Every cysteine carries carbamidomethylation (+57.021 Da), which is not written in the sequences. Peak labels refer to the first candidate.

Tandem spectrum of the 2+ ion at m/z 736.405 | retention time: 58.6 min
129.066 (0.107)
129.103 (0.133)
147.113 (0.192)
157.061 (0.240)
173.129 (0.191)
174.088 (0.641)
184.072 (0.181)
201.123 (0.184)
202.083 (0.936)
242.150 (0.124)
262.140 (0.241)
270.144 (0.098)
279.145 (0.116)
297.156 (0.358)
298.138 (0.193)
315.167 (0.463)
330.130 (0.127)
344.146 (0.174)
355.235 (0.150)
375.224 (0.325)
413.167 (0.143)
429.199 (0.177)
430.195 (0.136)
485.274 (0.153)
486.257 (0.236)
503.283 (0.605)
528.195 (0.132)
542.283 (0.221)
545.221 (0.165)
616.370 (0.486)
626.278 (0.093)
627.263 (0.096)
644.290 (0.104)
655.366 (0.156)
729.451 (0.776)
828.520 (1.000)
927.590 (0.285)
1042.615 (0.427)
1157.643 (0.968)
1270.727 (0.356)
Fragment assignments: y1-H2O = 129.103; y1 = 147.113; SL-CO internal = 173.129; a2 = 174.088; b2-H2O = 184.072; SL internal = 201.123; b2 = 202.083; IQ internal = 242.150; y2 = 262.140; b3-H2O = 297.156; b3-NH3 = 298.138; b3 = 315.167; DDV internal = 330.130; LDD internal = 344.146; LIQ internal = 355.235; y3 = 375.224; b4-NH3 = 413.167; DDVV internal = 429.199; b4 = 430.195; y4-H2O = 485.274; y4-NH3 = 486.257; y4 = 503.283; b5-NH3 = 528.195; b5 = 545.221; y5 = 616.370; b6-H2O = 626.278; b6-NH3 = 627.263; b6 = 644.290; y6 = 729.451; y7 = 828.520; y8 = 927.590; y9 = 1042.615; y10 = 1157.643; y11 = 1270.727
Peptide call: NSLDDVVLIQLDK
Match confidence: 99%
Elemental formula: C64H110N16O23
Calculated monoisotopic mass: 1470.7930 Da
Share of listed intensity explained: 92%
Backbone bonds with an ion: 11 of 12
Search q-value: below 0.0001
Source protein: Periplasmic chaperone PpiD (ppiD, A0A6L9JNT7)
Position in protein: 565-577
Precursor neutral mass: 1470.795 Da
Residues whose order the peaks leave open: N1-S2

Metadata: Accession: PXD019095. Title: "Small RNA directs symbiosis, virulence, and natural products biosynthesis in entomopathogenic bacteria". This one is from Photorhabdus laumondii. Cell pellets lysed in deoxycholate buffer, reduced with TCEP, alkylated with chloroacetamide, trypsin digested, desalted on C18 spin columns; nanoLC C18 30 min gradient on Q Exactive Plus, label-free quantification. The digest was prepared with trypsin.